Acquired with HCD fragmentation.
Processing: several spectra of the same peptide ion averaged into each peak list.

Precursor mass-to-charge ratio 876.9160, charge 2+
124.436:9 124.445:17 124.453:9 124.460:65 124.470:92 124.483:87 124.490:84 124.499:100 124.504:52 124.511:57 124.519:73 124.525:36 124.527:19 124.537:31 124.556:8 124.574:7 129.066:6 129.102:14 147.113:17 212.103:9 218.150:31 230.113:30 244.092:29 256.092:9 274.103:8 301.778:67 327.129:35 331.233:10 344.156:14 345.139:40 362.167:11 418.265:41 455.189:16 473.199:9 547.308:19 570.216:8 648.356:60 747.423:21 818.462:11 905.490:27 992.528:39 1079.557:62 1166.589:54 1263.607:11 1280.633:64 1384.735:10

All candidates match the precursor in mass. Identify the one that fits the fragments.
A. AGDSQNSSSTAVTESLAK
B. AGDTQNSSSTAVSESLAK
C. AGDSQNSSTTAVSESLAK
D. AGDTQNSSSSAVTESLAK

D: AGDTQNSSSSAVTESLAK.

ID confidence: 99%
Annotation: y1 = 147.113, y2 = 218.150, y3 = 331.233, y4 = 418.265, y5 = 547.308, y6 = 648.356, y7 = 747.423, y8 = 818.462, y9 = 905.490, y10 = 992.528, y11 = 1079.557, y12 = 1166.589, y13 = 1280.633, b2 = 129.066, b3 = 244.092, b4 = 345.139, b5 = 473.199, y1-18 = 129.102, y13-17 = 1263.607, b4-18 = 327.129, b5-18 = 455.189, b6-17 = 570.216, int GDT-18 = 256.092, int GDT = 274.103, int TQN = 344.156